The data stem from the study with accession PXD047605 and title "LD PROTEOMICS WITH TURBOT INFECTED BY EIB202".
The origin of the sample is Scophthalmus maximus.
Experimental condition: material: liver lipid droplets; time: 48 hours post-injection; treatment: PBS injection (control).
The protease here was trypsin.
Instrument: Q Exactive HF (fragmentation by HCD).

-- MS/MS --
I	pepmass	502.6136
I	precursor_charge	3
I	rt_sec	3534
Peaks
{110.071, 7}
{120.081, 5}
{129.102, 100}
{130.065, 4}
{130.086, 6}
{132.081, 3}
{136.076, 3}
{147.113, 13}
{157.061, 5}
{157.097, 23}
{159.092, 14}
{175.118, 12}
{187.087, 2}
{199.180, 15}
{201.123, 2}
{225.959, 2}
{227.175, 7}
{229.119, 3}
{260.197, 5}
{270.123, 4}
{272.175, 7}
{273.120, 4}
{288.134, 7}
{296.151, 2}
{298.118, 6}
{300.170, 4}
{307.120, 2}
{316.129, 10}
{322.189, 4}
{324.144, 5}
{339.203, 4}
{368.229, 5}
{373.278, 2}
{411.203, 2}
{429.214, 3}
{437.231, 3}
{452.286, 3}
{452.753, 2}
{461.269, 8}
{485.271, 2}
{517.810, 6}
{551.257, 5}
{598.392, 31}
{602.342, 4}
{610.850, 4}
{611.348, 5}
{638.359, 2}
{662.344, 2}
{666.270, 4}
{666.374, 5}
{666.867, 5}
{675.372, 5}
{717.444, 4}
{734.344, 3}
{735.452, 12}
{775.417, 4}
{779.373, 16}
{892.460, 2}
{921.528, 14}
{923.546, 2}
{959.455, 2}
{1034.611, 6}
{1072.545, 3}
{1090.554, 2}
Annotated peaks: 147.113 y1 +K, 260.197 y2 +I, 373.278 y3 +I, 598.392 y5 +PQ, 735.452 y6 +H, 368.229 y6 2+, 921.528 y7 +W, 461.269 y7 2+, 1034.611 y8 +L, 517.810 y8 2+, 610.850 y9 2+ +W, 675.372 y10 2+ +E, 157.097 b2 +GV, 130.086 y1-NH3, 452.753 y7-NH3 2+, 602.342 y9-NH3 2+, 129.102 a2, 199.180 int. II-CO, 201.123 int. VE-CO, 227.175 int. II, 229.119 int. VE, 272.175 int. WL-CO, 288.134 int. EW-CO, 296.151 int. WH-CO, 298.118 int. EW-H2O, 300.170 int. WL, 316.129 int. EW, 324.144 int. WH, 339.203 int. PQI, 411.203 int. EWL-H2O, 429.214 int. EWL, 437.231 int. LWH, 452.286 int. PQII, 110.071 immonium H, 159.092 immonium W, 611.348 y9 2+ 13C
Candidates, best first:
1) GVEWLWHPQIIK [confident, 99%]
Elemental formula: C74H108N18O16 | Share of listed intensity explained: 76% | Bond coverage: 9 of 11 | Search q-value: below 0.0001